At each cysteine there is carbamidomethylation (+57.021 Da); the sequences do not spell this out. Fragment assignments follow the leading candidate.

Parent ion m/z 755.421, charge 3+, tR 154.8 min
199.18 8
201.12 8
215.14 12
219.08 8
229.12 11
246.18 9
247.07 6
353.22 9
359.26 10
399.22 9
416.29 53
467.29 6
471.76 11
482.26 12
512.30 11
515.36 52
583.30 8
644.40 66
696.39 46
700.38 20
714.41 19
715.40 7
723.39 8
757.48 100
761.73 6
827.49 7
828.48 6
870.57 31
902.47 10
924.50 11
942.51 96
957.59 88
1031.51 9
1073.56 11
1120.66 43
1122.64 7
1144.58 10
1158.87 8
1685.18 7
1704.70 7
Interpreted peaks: SL internal (201.12) | a2 (215.14) | DM-CO internal (219.08) | ID internal (229.12) | y2 (246.18) | DM internal (247.07) | b3-H2O (353.22) | y3 (359.26) | IEVG internal (399.22) | y4 (416.29) | b8²⁺ (471.76) | b4-H2O (482.26) | y5 (515.36) | b5-H2O (583.30) | y6 (644.40) | b6-H2O (696.39) | b6 (714.41) | y7 (757.48) | b7 (827.49) | y8 (870.57) | b8-H2O (924.50) | b8 (942.51) | y9 (957.59) | b9 (1073.56) | y10 (1120.66) | b10 (1144.58)
Best match: EIKETLIDMAYSLIEVGLVK
Confidence: very high
PTMs: none
Elemental formula: C103H174N22O32S
Organism: Mytilus edulis
Neutral mass: 2263.241 Da

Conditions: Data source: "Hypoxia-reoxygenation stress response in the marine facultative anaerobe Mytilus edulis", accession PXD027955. The sample was prepared from Mytilus edulis. The protease here was trypsin. Spectra were acquired on Q Exactive.